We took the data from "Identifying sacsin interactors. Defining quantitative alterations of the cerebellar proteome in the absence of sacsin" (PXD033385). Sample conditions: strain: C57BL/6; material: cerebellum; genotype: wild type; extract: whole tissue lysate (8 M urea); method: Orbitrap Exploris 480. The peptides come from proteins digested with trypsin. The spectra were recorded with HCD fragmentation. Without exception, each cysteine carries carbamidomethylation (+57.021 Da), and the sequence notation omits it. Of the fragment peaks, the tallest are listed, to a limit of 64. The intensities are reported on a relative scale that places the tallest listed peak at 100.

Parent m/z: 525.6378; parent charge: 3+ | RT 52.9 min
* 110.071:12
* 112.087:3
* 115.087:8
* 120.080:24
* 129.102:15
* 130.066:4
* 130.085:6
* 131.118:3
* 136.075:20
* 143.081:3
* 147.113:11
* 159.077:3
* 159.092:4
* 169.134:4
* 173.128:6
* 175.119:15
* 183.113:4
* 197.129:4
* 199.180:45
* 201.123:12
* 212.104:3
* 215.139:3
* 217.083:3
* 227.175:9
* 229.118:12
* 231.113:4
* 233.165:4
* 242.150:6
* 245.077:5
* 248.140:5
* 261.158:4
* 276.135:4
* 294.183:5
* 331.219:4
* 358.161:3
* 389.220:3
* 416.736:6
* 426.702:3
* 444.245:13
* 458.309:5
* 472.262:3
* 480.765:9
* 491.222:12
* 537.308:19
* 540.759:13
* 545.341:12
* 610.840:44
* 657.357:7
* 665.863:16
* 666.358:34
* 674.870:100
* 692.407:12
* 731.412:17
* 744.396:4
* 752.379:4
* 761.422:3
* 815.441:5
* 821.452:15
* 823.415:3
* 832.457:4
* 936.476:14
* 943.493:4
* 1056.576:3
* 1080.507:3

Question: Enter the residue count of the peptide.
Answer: 13 residues long.

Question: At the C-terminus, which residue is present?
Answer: R = arginine.

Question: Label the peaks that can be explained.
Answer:
* 112.09 = imm R-NH3
* 120.08 = imm F
* 159.08 = internal AS
* 173.13 = internal SI-CO
* 175.12 = y1
* 183.11 = internal SI-H2O
* 197.13 = internal IT-H2O
* 199.18 = a2
* 201.12 = internal SI
* 215.14 = internal IT
* 227.18 = b2
* 233.17 = internal FL-CO
* 242.15 = internal IQ
* 248.14 = internal QF-CO
* 261.16 = internal FL
* 276.14 = internal QF
* 331.22 = y2
* 389.22 = internal IQF
* 416.74 = y7^2
* 480.77 = y8^2
* 537.31 = y9^2
* 610.84 = y10^2
* 665.86 = y11-H2O^2
* 666.36 = y11-NH3^2
* 674.87 = y11^2
* 731.41 = y12^2
* 744.40 = y6-NH3
* 761.42 = y6
* 815.44 = y7-NH3
* 832.46 = y7
* 943.49 = y8-NH3
* 1056.58 = y9-NH3

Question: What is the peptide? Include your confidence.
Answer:
- LIQFLQASITERR | 99%

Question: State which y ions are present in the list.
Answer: y1, y2, y6, y7, y8, y9, y10, y11 and y12.

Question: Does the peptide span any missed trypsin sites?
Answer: It contains 1, located after R12.

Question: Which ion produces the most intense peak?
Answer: m/z 674.870 is due to y11^2, that is, the last 11 residues (QFLQASITERR), charge 2+.